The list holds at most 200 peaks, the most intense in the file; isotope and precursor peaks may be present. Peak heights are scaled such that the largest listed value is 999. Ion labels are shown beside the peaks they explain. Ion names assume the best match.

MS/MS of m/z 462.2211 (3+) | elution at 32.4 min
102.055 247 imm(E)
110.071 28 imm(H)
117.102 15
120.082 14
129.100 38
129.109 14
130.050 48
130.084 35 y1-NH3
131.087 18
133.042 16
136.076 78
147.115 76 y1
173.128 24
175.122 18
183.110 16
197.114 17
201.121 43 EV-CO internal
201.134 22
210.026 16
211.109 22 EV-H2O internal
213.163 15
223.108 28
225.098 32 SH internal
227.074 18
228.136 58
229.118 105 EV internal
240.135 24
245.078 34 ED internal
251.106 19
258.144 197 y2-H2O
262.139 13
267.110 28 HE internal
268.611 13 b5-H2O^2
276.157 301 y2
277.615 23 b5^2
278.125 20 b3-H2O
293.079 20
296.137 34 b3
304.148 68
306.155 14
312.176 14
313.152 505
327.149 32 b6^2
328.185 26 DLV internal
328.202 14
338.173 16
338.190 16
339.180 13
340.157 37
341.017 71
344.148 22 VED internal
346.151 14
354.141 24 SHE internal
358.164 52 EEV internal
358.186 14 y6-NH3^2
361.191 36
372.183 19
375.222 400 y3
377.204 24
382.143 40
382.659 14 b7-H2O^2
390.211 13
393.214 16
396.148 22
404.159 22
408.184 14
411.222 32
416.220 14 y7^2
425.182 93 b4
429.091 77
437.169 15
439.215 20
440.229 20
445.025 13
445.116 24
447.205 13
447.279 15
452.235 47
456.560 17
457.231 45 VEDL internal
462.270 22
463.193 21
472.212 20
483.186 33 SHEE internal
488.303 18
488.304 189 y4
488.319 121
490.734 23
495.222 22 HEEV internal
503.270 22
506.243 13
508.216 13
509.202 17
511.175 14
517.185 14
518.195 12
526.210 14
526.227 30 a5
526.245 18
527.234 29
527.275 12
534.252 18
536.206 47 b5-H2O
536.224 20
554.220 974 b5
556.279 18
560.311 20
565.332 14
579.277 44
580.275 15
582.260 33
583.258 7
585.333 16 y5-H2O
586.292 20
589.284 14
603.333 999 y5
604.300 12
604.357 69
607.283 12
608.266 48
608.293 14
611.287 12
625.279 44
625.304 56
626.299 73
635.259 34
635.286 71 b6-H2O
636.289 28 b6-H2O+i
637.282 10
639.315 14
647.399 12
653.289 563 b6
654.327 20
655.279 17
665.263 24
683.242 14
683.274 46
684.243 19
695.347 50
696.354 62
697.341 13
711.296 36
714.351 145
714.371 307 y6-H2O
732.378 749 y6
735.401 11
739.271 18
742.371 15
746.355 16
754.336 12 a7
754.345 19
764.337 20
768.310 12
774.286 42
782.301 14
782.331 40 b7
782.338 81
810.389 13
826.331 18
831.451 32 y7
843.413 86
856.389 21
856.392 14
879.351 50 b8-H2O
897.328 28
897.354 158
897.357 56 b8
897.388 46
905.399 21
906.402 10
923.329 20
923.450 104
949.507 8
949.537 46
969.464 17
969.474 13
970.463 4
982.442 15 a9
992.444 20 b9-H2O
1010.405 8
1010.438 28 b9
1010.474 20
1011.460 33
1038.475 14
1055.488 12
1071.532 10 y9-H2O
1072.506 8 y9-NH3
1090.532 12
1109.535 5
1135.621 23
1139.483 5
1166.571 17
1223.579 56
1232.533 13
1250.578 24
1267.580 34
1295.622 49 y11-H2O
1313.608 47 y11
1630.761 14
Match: ASHEEVEDLVEK
Match confidence: 99%
Calculated mass: 1383.6518 Da
Error: -7.4 ppm
Intensity explained: 59%
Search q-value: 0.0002
Protein's organism: Pan troglodytes
Stretches of unproven order: S2-H3

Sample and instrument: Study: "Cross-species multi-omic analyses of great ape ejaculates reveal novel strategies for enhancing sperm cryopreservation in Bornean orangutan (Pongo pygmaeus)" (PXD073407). Organisms in this study: Pan troglodytes and Pongo pygmaeus. Conditions of this sample: material: seminal plasma. Proteolytic enzyme: trypsin. Instrument | Orbitrap Fusion.